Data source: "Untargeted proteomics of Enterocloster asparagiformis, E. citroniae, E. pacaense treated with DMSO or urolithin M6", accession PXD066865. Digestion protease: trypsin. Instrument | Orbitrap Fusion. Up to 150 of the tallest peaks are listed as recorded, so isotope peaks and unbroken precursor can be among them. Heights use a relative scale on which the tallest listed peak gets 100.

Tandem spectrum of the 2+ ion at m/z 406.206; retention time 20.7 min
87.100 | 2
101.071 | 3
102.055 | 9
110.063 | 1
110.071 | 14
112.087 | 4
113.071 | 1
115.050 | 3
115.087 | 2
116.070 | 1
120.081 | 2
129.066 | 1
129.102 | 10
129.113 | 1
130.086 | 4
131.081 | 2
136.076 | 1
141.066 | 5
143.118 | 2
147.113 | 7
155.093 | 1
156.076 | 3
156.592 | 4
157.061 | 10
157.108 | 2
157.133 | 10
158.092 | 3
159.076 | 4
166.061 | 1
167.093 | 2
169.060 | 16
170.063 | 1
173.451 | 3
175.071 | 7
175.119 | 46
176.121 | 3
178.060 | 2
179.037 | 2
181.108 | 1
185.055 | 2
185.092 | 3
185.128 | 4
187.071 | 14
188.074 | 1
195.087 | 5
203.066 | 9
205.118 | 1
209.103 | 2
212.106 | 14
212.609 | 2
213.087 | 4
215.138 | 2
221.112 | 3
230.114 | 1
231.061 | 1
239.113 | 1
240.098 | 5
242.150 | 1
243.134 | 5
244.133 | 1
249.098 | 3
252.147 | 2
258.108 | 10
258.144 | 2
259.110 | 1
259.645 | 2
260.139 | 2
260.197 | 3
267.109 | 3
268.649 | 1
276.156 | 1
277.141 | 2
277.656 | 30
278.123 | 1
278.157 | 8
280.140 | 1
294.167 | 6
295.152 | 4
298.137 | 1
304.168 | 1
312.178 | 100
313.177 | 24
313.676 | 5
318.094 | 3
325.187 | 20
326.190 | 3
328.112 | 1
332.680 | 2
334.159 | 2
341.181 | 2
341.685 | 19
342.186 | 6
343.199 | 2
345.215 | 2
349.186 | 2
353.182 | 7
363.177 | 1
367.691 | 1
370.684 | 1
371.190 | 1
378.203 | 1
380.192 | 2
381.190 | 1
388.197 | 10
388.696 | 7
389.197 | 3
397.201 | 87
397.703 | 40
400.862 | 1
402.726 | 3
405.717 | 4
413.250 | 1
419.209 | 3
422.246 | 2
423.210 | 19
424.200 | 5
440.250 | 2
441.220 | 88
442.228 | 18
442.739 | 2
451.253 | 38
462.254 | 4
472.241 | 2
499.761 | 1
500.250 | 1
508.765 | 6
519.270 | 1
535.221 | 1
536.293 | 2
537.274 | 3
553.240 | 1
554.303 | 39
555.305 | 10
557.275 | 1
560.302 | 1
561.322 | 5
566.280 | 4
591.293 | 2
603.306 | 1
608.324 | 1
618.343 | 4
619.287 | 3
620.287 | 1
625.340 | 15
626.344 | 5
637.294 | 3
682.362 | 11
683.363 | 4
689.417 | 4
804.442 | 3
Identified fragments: 175.119 y1 | 312.178 y2 | 441.220 y3 | 554.303 y4 | 277.656 y4^2 | 625.340 y5 | 313.177 y5^2 | 682.362 y6 | 341.685 y6^2 | 187.071 b2 | 258.108 b3 | 637.294 b6 | 157.108 y1-18 | 158.092 y1-17 | 294.167 y2-18 | 295.152 y2-17 | 423.210 y3-18 | 536.293 y4-18 | 537.274 y4-17 | 268.649 y4-18^2 | 304.168 y5-18^2 | 332.680 y6-18^2 | 169.060 b2-18 | 240.098 b3-18 | 353.182 b4-18 | 619.287 b6-18 | 102.055 a1 | 159.076 a2 | 230.114 a3 | 397.201 prec-18^2 | 101.071 internal GA-28 | 129.066 internal GA | 157.133 internal AL-28 | 185.128 internal AL | 215.138 internal LE-28 | 239.113 internal EH-28 | 242.150 internal GAL | 243.134 internal LE | 249.098 internal EH-18 | 267.109 internal EH | 371.190 internal GALE | 380.192 internal LEH | 110.071 H immonium | 112.087 R-17 immonium | 129.113 R immonium | 170.063 b2-18 iso1 | 176.121 y1 iso1 | 188.074 b2 iso1 | 259.110 b3 iso1 | 278.157 y4^2 iso1 | 313.676 y5^2 iso1 | 342.186 y6^2 iso1 | 397.703 prec-18^2 iso1 | 555.305 y4 iso1 | 620.287 b6-18 iso1 | 626.344 y5 iso1 | 683.363 y6 iso1
Peptide: EGALEHR [confident]
PTMs: none
Chemical formula: C33H54N12O12
Observed mass: 810.397 Da